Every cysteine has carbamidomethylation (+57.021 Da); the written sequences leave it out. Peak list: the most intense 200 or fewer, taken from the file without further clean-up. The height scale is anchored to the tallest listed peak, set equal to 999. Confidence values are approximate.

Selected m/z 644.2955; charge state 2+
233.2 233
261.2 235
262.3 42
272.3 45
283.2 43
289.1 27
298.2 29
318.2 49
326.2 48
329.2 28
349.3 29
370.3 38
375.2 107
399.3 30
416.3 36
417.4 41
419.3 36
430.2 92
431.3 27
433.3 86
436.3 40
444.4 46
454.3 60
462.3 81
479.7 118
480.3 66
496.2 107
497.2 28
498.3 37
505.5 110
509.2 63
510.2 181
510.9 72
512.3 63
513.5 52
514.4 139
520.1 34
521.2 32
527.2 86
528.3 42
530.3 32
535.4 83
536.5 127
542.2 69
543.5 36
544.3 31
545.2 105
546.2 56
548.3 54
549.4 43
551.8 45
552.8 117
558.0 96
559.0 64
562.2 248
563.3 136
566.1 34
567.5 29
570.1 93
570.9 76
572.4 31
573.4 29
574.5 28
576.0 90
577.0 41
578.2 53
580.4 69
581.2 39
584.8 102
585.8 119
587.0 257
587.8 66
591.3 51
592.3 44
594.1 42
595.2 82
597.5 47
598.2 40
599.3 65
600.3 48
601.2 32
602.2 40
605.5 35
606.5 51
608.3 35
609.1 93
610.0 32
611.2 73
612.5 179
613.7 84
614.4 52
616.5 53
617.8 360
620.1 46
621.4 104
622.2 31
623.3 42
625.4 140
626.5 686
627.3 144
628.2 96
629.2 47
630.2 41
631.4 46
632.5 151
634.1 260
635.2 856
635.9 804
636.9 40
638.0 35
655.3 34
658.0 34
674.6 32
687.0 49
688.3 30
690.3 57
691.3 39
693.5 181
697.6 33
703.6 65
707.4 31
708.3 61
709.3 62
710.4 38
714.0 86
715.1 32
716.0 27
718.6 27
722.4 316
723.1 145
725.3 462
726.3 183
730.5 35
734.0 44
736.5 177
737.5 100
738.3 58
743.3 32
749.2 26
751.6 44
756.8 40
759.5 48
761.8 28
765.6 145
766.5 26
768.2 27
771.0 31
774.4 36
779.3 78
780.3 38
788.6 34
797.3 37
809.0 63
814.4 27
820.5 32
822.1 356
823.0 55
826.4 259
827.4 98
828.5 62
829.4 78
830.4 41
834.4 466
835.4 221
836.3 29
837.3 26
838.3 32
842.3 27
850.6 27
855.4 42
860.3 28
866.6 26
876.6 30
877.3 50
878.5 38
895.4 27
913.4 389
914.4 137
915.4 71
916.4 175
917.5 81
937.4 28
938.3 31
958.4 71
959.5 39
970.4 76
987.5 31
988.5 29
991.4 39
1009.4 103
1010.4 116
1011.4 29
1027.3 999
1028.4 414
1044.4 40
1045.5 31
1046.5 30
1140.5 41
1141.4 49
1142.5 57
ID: FLNSTYEDGNK [99%]
Modifications: none | Intensity explained: 28% | Cleavages seen: 8 of 10 | Precursor neutral mass: 1286.576 Da
Assigned peaks: a2 = 233.2; y2 or b2 = 261.2; y3 = 318.2; b3 = 375.2; y4 = 433.3; b4 = 462.3; y9++ = 514.4; a5 = 535.4; y5-NH3 or b5-H2O = 545.2; y5 = 562.2; precursor-H2O++ = 635.2; y6 = 725.3; y7 = 826.4; y7 isotope = 827.4; b7 = 855.4; y8-H2O = 895.4; y8 = 913.4; y8 isotope = 914.4; b9-H2O or y9-H2O = 1009.4; b9-NH3 or y9-NH3 = 1010.4; y9 = 1027.3; y9 isotope = 1028.4; y10 = 1140.5

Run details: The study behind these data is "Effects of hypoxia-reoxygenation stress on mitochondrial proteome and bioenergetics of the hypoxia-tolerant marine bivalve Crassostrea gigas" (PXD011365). Biological source: Magallana gigas. Experimental condition: material: gill mitochondria; extract: phosphoprotein-enriched mitochondrial proteins. The protease here was trypsin. Fragment masses are of low resolution, good to about 0.5 m/z.